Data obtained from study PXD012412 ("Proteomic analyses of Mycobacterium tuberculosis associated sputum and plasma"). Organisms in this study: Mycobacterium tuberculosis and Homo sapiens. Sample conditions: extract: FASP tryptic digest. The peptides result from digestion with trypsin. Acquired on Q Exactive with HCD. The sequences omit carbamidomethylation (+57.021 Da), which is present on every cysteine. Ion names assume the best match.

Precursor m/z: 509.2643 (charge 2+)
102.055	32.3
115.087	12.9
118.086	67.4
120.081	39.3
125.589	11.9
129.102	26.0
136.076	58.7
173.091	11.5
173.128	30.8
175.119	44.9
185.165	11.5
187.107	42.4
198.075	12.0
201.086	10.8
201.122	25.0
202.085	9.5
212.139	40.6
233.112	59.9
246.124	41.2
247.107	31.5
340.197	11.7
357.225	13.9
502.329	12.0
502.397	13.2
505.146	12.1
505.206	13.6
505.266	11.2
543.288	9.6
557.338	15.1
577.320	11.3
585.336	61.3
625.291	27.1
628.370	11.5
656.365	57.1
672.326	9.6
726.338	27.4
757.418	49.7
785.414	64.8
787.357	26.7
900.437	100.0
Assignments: 118.086 = y1 | 233.112 = y2 | 201.122 = b2 | 357.225 = b3 | 585.336 = b5 | 656.365 = b6 | 785.414 = b7 | 900.437 = b8 | 340.197 = b3-NH3 | 173.128 = a2 | 557.338 = a5 | 757.418 = a7 | 173.091 = internal EA-CO | 201.086 = internal EA | 102.055 = Imm-E
Possible peptides:
1. ISRVEAEDV - confident
Formula: C42H72N12O17
Precursor mass error: +0.2 ppm
Matched intensity: 52%
Backbone bonds with an ion: 6 of 8
Observed mass: 1016.514 Da
Order taken from the database: I1-S2, V4-E5